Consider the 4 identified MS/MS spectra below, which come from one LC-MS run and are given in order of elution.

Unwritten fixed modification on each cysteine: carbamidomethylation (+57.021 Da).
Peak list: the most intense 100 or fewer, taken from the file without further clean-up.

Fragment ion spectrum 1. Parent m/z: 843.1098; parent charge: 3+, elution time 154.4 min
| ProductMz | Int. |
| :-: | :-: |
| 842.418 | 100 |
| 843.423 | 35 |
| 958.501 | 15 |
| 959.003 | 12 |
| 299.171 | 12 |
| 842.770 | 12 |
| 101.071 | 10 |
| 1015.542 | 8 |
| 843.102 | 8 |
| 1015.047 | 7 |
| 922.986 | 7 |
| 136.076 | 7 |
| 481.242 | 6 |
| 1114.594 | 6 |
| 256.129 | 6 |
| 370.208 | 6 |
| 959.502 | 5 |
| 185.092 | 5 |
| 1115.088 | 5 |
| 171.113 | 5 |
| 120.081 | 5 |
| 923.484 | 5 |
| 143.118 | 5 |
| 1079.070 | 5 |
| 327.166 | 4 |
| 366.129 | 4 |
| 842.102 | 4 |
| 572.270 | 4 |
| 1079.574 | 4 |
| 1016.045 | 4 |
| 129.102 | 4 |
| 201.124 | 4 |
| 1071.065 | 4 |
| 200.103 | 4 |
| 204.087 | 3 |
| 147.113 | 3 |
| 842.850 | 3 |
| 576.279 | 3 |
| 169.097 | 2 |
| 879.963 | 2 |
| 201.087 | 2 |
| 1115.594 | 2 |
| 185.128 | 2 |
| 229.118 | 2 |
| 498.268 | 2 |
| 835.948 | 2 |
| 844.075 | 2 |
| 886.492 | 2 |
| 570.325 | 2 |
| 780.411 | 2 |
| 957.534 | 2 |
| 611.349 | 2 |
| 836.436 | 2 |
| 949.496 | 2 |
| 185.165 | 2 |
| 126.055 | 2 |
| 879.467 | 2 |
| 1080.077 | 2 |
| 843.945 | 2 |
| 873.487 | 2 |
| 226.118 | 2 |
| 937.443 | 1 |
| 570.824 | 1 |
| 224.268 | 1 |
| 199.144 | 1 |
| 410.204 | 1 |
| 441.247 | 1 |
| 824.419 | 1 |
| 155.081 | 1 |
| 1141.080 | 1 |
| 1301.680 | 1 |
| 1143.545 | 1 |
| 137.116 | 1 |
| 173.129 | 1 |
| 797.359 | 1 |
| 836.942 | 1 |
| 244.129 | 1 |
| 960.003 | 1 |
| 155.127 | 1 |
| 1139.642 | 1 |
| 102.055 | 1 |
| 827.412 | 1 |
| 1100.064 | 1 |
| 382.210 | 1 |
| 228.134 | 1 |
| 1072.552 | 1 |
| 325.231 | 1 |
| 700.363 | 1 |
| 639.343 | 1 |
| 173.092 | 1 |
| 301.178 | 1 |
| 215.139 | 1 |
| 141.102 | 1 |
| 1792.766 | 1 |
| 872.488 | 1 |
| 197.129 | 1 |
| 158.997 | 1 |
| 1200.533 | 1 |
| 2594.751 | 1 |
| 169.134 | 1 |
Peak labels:
101.071 → imm(Q)
102.055 → imm(E)
129.102 → y1-H2O
143.118 → a2
147.113 → y1
171.113 → b2
201.124 → y2-NH3
299.171 → b3
370.208 → b4
441.247 → internal LQAQ
481.242 → b5-NH3
498.268 → b5
611.349 → b6
835.948 → y16²⁺
879.467 → y17²⁺
879.963 → y17²⁺ M+1
886.492 → y8
922.986 → y18²⁺
923.484 → y18²⁺ M+1
949.496 → y19-H2O²⁺
957.534 → y9
958.501 → y19²⁺
959.003 → y19²⁺ M+1
959.502 → y19²⁺ M+2
960.003 → y19²⁺ M+3
1015.047 → y20²⁺
1015.542 → y20²⁺ M+1
1016.045 → y20²⁺ M+2
1072.552 → y10
1079.070 → y21²⁺
1079.574 → y21²⁺ M+1
1080.077 → y21²⁺ M+2
1114.594 → y22²⁺
1115.088 → y22²⁺ M+1
1115.594 → y22²⁺ M+2
First choice: GLQAQIASSGLTVEVDAPKSQDLAK via the M+1 peak, 0.90
PTMs: none; Chemical formula: C108H184N30O39; Backbone bonds with an ion: 12 of 24; Protein: Keratin, type I cytoskeletal 18 (KRT18, P05783); Position in protein: 223-247

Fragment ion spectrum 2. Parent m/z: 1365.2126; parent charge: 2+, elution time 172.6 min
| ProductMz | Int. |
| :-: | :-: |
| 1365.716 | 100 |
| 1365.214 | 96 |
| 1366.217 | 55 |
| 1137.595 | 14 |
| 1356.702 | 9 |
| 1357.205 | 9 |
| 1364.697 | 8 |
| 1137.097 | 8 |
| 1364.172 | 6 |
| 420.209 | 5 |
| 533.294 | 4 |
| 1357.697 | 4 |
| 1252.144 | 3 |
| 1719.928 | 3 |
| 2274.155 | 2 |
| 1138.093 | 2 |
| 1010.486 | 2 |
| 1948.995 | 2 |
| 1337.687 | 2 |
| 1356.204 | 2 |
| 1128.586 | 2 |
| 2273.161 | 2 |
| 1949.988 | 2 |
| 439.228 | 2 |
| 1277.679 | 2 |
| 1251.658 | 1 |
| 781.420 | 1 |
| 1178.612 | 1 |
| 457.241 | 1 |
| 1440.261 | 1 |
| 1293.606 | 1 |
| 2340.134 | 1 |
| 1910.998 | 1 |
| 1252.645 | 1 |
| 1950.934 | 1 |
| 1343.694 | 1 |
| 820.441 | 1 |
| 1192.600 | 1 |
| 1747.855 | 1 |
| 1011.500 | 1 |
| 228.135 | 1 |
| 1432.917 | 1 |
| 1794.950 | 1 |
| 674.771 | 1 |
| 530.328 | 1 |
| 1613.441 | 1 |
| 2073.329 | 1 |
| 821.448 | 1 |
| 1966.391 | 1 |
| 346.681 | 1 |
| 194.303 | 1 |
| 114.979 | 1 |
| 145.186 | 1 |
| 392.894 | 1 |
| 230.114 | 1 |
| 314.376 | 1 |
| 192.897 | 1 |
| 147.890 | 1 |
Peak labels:
228.135 → b3
230.114 → internal TQ
420.209 → y4
439.228 → b5-H2O
457.241 → b5
533.294 → y5
781.420 → b8
820.441 → y8
821.448 → y8 M+1
1010.486 → b10
1128.586 → y21-NH3²⁺
1137.097 → y21²⁺
1137.595 → y21²⁺ M+1
1138.093 → y21²⁺ M+2
1192.600 → b12-H2O
1251.658 → y23²⁺
1277.679 → y12
1356.204 → parent-H2O²⁺
1356.702 → parent-NH3²⁺
1357.205 → parent-NH3²⁺ M+1
1357.697 → parent-NH3²⁺ M+2
1365.214 → parent²⁺
1365.716 → parent²⁺ M+1
1366.217 → parent²⁺ M+2
1719.928 → y16
1794.950 → b17
1948.995 → y18
1949.988 → y18 M+1
2273.161 → y21
2274.155 → y21 M+1
First choice: GGITQPNINDSLEITKLDSSIISEGK, 0.90
PTMs: none; Chemical formula: C116H197N31O44; Backbone bonds with an ion: 9 of 25; Protein: Cell division cycle protein 27 homolog (CDC27, P30260); Position in protein: 416-441

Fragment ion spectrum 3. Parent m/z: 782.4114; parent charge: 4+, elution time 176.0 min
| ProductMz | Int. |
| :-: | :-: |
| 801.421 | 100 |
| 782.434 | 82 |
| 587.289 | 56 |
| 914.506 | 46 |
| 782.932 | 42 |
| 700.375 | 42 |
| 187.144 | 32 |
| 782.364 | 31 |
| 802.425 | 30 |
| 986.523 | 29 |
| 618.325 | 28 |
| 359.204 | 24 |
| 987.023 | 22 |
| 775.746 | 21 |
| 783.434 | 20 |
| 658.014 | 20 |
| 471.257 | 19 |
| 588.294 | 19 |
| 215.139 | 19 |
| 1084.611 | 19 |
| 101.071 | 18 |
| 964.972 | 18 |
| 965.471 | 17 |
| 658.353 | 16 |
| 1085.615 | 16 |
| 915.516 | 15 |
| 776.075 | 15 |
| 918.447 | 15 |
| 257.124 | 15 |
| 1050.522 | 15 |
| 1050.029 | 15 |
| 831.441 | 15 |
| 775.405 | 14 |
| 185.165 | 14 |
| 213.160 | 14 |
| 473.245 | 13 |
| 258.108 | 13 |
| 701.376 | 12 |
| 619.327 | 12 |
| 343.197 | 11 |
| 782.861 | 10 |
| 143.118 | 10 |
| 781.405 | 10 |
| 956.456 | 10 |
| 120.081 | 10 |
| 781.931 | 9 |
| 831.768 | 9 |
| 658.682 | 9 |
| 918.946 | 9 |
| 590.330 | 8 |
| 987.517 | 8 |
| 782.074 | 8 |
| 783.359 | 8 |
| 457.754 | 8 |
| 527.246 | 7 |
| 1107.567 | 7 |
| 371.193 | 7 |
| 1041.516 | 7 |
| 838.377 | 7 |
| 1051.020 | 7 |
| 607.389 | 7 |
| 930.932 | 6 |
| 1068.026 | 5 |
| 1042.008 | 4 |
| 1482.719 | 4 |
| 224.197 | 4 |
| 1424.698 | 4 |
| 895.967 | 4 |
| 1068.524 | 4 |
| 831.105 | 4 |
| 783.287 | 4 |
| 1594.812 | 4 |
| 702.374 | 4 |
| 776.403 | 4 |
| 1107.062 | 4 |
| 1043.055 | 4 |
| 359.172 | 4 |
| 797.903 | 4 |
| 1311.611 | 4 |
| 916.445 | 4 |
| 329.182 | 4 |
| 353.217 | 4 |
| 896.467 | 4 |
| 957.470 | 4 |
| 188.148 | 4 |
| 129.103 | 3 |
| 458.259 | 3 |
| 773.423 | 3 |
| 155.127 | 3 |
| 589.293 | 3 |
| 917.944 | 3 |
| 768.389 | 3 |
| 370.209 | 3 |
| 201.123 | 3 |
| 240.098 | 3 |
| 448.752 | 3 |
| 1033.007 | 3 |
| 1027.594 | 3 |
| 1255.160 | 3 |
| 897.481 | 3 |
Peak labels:
101.071 → imm(Q)
120.081 → imm(F)
187.144 → a2
188.148 → a2 M+1
201.123 → internal SI
215.139 → b2
257.124 → internal QQ
329.182 → internal TLN
343.197 → b3
359.172 → internal FPGG
359.204 → y3
370.209 → internal LQQ
448.752 → y8-H2O²⁺
457.754 → y8²⁺
458.259 → y8²⁺ M+1
471.257 → b4
473.245 → y4
527.246 → internal PGGSID
587.289 → y5
588.294 → y5 M+1
589.293 → y5 M+2
590.330 → a5
618.325 → b5
619.327 → b5 M+1
700.375 → y6
701.376 → y6 M+1
702.374 → y6 M+2
801.421 → y7
802.425 → y7 M+1
914.506 → y8
915.516 → y8 M+1
916.445 → b9
956.456 → b18-NH3²⁺
964.972 → b18²⁺
965.471 → b18²⁺ M+1
1027.594 → y9
1041.516 → b20-NH3²⁺
1050.029 → b20²⁺
1050.522 → b20²⁺ M+1
1051.020 → b20²⁺ M+2
1084.611 → y10
1085.615 → y10 M+1
1594.812 → y15-H2O
First choice: TLQQFPGGSIDLQKEDNGIGILTLNNPSR via the M+1 peak, 0.90
PTMs: none; Chemical formula: C135H221N39O46; Backbone bonds with an ion: 14 of 28; Protein: Ethylmalonyl-CoA decarboxylase (ECHDC1, Q9NTX5); Position in protein: 46-74

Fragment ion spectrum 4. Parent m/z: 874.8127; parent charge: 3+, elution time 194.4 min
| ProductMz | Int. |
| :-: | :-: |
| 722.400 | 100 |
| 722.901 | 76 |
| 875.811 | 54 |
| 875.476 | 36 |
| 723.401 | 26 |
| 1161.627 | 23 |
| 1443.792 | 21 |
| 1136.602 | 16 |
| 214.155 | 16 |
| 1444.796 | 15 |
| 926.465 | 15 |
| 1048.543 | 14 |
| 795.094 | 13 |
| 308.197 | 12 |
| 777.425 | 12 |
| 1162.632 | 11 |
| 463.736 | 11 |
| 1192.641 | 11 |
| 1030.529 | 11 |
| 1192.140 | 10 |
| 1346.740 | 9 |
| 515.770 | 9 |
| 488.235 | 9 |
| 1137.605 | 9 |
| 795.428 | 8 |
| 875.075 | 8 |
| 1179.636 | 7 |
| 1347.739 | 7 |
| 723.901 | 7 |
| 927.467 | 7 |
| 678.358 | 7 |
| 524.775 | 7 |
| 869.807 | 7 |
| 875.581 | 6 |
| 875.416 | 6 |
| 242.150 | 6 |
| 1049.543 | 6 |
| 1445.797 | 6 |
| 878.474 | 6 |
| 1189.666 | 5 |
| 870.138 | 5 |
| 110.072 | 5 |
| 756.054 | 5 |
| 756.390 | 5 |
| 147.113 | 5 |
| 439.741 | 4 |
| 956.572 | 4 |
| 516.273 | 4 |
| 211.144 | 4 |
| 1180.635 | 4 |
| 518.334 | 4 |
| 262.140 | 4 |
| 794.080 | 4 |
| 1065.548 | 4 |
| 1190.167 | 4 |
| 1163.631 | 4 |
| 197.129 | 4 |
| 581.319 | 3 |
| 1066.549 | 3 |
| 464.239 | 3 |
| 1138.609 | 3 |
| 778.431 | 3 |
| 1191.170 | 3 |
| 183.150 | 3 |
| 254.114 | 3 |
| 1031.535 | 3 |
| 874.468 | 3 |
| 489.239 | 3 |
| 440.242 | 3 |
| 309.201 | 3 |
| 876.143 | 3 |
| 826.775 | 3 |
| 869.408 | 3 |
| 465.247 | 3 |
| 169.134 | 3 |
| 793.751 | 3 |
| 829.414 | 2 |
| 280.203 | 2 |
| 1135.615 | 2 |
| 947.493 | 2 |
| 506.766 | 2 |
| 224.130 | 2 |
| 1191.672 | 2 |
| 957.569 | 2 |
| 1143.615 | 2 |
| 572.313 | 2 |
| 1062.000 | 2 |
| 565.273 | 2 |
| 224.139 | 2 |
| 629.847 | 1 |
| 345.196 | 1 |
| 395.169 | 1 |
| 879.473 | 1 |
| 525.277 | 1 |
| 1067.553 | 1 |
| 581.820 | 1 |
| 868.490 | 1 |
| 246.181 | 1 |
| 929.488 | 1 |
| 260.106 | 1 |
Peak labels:
110.072 → imm(H)
147.113 → y1
183.150 → internal LP-CO
211.144 → internal LP
262.140 → y2
308.197 → internal LPP
309.201 → internal LPP M+1
395.169 → b3
439.741 → b8²⁺
440.242 → b8²⁺ M+1
463.736 → y8²⁺
464.239 → y8²⁺ M+1
488.235 → y4
489.239 → y4 M+1
518.334 → internal PPLPL
524.775 → b10-H2O²⁺
525.277 → b10-H2O²⁺ M+1
565.273 → b5
581.319 → b11-H2O²⁺
581.820 → b11-H2O²⁺ M+1
629.847 → b12-H2O²⁺
678.358 → b6
722.400 → y13²⁺
722.901 → y13²⁺ M+1
723.401 → y13²⁺ M+2
723.901 → y13²⁺ M+3
777.425 → b7
778.431 → b7 M+1
829.414 → y7
878.474 → b8
879.473 → b8 M+1
926.465 → y8
927.467 → y8 M+1
947.493 → b9-H2O
1048.543 → b10-H2O
1049.543 → b10-H2O M+1
1136.602 → y10
1137.605 → y10 M+1
1138.609 → y10 M+2
1161.627 → b11-H2O
1162.632 → b11-H2O M+1
1163.631 → b11-H2O M+2
1179.636 → b11
1180.635 → b11 M+1
1346.740 → y12
1347.739 → y12 M+1
1443.792 → y13
1444.796 → y13 M+1
1445.797 → y13 M+2
First choice: EQHVALVTSTLPPLPLPPMLPEDK, 0.99
PTMs: none; Chemical formula: C120H196N28O35S; Backbone bonds with an ion: 13 of 23; Protein: Cyclin-dependent kinase 13 (CDK13, Q14004); Position in protein: 597-620

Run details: The sample is from Homo sapiens. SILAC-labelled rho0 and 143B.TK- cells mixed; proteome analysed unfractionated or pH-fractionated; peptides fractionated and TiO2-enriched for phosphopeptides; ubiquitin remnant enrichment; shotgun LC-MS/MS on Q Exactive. Sample details: material: cells; strain: 143B.TK- and its rho0 derivative (mixed); method: SILAC labelling, Q Exactive; silac mix: rho0 cells versus parental 143B.TK- cells. Peptides were produced with trypsin as the protease. Method used for fragmentation: HCD.